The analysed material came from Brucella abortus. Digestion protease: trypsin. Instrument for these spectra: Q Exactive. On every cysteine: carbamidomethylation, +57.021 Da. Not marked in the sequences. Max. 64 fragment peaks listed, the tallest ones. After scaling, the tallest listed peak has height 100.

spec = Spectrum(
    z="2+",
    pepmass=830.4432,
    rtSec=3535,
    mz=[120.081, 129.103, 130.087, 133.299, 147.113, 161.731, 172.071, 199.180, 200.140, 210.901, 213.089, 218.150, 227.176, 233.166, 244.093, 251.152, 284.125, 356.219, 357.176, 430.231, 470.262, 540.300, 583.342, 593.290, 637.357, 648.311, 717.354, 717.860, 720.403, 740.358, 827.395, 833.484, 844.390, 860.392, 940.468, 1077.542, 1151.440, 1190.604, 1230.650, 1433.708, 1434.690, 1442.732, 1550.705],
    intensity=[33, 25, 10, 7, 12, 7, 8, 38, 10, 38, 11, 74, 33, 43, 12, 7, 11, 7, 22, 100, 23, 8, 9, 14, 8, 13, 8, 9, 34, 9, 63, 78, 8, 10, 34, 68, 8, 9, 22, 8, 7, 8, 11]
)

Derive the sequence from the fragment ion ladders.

With m/z 830.4432 and charge 2+, the precursor has a neutral mass of 1658.872 Da.

Start at 19.018 (water plus a proton) and follow the y series from the C-terminus:
y1 147.113: +128.095 = K
y2 218.150: +71.037 = A
y4 430.231: +212.081 = a mass that would fit D + P
y5 593.290: +163.059 = Y
y6 740.358: +147.068 = F
y7 827.395: +87.037 = S
y8 940.468: +113.073 = L/I
y9 1077.542: +137.074 = H
y(n) 1433.708: +356.166 = an unread stretch
Delta (MH+ - last y): 226.17 = a gap consistent with L/I + L/I

b fragments, read from the N-terminus, starting with one proton (1.007):
b2 227.176: +226.169 = a gap consistent with L/I + L/I
b3 356.219: +129.043 = E
b4 470.262: +114.043 = N
b5 583.342: +113.080 = L/I
b6 720.403: +137.061 = H
b7 833.484: +113.081 = L/I
b(n) 1230.650: +397.166 = an unread stretch
b(n) 1442.732: +212.082 = a mass that would fit D + P
Final b -> MH+ less water: 199.14 = a mass that would fit A + K

The steps fix [gap 226.169]ENLHLSFY[gap 212.082]AK, where a mass stands for residues that they leave open. Any L could be I.

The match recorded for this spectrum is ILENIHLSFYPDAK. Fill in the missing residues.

IL accounts for the 226.169 gap (calc. 226.168).
PD accounts for the 212.082 gap (calc. 212.080).
Whole peptide: calculated 1658.867 Da, measured 1658.872.

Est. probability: 99%
Peaks accounted for: 147.11 = y1; 218.15 = y2; 430.23 = y4; 593.29 = y5; 740.36 = y6; 827.40 = y7; 940.47 = y8; 1077.54 = y9; 1190.60 = y10; 1433.71 = y12; 717.35 = y12++; 227.18 = b2; 356.22 = b3; 470.26 = b4; 583.34 = b5; 720.40 = b6; 833.48 = b7; 1230.65 = b10; 1442.73 = b12; 129.10 = y1-H2O; 130.09 = y1-NH3; 200.14 = y2-H2O; 199.18 = a2; 213.09 = internal PD; 244.09 = internal EN; 251.15 = internal IH; 284.13 = internal PDA; 357.18 = internal LEN; 120.08 = F immonium; 717.86 = y12++ iso1